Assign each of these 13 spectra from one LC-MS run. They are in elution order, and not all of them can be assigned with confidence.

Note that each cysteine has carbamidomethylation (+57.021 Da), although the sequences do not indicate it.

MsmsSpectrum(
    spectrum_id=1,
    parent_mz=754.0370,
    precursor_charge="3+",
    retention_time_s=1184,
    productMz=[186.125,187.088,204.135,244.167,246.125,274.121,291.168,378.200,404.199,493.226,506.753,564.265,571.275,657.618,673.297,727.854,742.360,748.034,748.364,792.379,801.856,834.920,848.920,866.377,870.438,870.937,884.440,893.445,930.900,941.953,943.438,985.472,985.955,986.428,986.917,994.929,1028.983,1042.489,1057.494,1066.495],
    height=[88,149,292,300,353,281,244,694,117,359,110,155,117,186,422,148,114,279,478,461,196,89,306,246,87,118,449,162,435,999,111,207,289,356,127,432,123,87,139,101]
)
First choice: unidentified

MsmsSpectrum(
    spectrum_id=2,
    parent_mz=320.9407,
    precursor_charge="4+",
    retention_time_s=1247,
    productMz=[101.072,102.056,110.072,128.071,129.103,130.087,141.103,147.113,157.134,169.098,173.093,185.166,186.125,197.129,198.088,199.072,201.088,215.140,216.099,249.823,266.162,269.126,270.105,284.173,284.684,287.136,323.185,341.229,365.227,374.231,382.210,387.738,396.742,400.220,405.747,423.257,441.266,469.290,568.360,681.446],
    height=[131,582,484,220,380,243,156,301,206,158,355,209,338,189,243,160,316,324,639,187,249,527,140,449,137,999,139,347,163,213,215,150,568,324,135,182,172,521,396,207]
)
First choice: EIIEDIKRHK - 0.80
Ion assignments: y1 at 147.113 | y2 at 284.173 | y4 at 568.360 | y4++ at 284.684 | y5 at 681.446 | y5++ at 341.229 | y6+++ at 266.162 | y1-H2O at 129.103 | y1-NH3 at 130.087 | a1 at 102.056 | a2 at 215.140 | H immonium at 110.072

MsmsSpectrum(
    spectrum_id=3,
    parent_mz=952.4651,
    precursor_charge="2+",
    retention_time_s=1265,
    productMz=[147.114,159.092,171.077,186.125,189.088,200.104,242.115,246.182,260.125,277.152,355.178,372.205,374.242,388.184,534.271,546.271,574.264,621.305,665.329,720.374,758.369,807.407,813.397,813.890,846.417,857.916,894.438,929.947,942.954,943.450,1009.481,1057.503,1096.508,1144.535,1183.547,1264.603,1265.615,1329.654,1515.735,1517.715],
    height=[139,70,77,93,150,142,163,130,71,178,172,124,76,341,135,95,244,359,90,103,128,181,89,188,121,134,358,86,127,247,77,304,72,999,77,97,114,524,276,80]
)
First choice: no reliable match

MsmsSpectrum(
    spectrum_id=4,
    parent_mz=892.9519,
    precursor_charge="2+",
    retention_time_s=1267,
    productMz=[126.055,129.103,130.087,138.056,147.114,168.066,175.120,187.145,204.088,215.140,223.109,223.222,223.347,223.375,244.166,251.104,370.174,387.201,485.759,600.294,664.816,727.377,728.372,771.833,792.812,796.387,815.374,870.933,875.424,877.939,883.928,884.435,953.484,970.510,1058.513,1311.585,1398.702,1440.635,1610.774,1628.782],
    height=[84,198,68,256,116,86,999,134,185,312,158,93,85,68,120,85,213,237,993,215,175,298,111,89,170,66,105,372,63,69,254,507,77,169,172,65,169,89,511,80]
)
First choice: no peptide assigned

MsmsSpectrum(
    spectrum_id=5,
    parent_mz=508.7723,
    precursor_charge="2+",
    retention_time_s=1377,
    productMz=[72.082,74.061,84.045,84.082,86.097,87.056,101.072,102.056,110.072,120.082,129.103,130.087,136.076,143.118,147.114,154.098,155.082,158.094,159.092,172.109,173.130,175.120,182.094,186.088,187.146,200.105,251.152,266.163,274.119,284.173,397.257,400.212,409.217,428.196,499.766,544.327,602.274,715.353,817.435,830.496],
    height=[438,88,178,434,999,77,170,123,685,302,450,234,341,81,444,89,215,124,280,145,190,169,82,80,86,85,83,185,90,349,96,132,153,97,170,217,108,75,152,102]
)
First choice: QASWFIHK - 0.99
Ion assignments: y1 at 147.114 | y2 at 284.173 | y3 at 397.257 | y4 at 544.327 | y6 at 817.435 | y6++ at 409.217 | b2 at 200.105 | y1-H2O at 129.103 | y1-NH3 at 130.087 | y2-H2O at 266.163 | y6-H2O++ at 400.212 | b2-H2O at 182.094 | b5-H2O at 602.274 | b6-H2O at 715.353 | a1 at 101.072 | a2 at 172.109 | precursor-H2O++ at 499.766 | internal IH at 251.152 | internal SW at 274.119 | Q-NH3 immonium at 84.045 | K-NH3 immonium at 84.082 | L/I immonium at 86.097 | H immonium at 110.072 | F immonium at 120.082 | W immonium at 159.092

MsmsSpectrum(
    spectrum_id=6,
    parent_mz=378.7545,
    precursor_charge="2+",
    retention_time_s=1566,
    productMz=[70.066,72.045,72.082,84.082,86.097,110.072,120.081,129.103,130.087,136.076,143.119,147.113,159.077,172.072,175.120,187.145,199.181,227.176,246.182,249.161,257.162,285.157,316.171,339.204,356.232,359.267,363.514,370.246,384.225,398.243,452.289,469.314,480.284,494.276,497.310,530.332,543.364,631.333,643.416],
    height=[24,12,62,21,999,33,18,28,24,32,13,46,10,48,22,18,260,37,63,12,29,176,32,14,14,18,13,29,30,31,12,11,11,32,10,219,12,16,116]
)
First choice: LLGNLVK - 0.75
Ion assignments: y1 at 147.113 | y2 at 246.182 | y3 at 359.267 | y5 at 530.332 | y6 at 643.416 | b2 at 227.176 | b4 at 398.243 | y1-H2O at 129.103 | y1-NH3 at 130.087 | a2 at 199.181 | a4 at 370.246 | internal GN at 172.072 | internal LGN at 285.157 | internal GNLV at 384.225 | V immonium at 72.082 | K-NH3 immonium at 84.082 | L/I immonium at 86.097

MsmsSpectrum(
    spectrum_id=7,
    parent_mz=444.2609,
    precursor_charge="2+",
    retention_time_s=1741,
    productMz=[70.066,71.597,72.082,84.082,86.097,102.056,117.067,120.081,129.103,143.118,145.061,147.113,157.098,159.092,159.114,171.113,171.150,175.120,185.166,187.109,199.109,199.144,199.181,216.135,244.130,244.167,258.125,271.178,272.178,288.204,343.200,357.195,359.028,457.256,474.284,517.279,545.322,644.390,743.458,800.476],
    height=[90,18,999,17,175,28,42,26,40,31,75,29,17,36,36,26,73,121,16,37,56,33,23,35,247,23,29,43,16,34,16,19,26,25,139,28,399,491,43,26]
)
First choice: unknown

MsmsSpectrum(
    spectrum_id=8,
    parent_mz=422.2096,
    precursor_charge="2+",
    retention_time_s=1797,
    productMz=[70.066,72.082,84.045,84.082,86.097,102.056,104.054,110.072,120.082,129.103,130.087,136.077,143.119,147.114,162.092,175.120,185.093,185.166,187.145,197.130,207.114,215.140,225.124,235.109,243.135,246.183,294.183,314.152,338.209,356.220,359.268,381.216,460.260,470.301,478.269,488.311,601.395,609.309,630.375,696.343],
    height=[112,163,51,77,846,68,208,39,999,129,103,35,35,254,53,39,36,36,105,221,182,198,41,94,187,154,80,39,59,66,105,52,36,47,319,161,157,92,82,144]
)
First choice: FSMPSFK - 0.95
Ion assignments: y1 at 147.114 | y2 at 294.183 | y3 at 381.216 | y4 at 478.269 | y5 at 609.309 | y6 at 696.343 | b2 at 235.109 | y1-H2O at 129.103 | y1-NH3 at 130.087 | y4-H2O at 460.260 | a2 at 207.114 | internal PS at 185.093 | P immonium at 70.066 | K-NH3 immonium at 84.082 | M immonium at 104.054 | F immonium at 120.082

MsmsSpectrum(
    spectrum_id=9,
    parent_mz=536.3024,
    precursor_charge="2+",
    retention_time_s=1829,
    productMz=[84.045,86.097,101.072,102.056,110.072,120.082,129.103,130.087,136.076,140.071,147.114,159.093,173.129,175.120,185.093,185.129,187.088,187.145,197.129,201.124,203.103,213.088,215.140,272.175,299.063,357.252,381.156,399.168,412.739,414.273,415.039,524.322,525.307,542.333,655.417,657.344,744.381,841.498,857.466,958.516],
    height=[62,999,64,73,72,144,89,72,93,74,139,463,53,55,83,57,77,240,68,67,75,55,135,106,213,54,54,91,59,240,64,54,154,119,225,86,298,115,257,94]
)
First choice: LTLSAQWPR - 0.95
Ion assignments: y1 at 175.120 | y2 at 272.175 | y5 at 657.344 | y6 at 744.381 | y7 at 857.466 | y8 at 958.516 | b2 at 215.140 | b2-H2O at 197.129 | a2 at 187.145 | internal LS-CO at 173.129 | internal LS at 201.124 | Q-NH3 immonium at 84.045 | L/I immonium at 86.097 | Q immonium at 101.072 | W immonium at 159.093
Further peaks fit a co-eluting peptide: ETWLQGPLK, 2+, precursor 536.30. Ions: y1 at 147.114 | y3 at 357.252 | y4 at 414.273 | y5 at 542.333 | y6 at 655.417 | y7 at 841.498

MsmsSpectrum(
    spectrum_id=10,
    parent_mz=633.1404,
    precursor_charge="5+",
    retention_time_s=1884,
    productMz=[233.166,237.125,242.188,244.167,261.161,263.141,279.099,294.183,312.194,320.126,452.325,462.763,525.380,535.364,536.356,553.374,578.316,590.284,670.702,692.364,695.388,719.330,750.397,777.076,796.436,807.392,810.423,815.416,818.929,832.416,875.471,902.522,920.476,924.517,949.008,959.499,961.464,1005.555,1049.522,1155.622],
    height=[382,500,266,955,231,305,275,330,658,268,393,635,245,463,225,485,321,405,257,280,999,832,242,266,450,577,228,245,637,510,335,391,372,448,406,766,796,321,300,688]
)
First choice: unassigned

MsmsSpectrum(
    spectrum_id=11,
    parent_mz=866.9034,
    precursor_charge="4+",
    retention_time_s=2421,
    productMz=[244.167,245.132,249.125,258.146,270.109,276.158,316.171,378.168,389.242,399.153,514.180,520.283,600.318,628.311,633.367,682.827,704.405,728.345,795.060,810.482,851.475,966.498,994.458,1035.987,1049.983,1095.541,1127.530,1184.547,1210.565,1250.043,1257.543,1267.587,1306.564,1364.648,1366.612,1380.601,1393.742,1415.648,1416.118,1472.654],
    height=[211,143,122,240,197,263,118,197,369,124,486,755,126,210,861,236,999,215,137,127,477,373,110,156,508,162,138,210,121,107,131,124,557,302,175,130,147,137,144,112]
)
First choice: no confident match

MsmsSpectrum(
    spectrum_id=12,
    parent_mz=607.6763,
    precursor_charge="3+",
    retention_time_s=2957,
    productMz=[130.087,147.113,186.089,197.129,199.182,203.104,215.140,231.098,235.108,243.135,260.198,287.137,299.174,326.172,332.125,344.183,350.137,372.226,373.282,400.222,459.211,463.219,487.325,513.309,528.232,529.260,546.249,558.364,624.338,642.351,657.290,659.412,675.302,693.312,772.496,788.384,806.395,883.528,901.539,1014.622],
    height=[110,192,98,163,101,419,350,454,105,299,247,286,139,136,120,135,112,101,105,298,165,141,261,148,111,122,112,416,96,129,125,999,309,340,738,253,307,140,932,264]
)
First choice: no confident match

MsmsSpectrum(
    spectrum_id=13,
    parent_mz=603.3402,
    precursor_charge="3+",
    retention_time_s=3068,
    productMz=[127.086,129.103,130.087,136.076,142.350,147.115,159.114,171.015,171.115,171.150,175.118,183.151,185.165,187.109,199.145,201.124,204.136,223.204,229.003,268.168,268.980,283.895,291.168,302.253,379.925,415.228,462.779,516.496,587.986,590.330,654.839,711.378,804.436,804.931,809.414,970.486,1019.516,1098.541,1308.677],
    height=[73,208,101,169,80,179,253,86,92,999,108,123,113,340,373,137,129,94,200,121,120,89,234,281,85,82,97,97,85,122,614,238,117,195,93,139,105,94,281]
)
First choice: not identified

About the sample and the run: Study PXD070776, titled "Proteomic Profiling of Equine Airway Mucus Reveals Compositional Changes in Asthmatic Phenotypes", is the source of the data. organism=Equus caballus. Conditions of this sample: material: airway mucus from bronchoalveolar lavage fluid; extract: Alcian Blue precipitated mucus pellet, FASP tryptic digest. Proteolysis: trypsin. For these measurements the instrument was Q Exactive HF and fragmentation was done by HCD.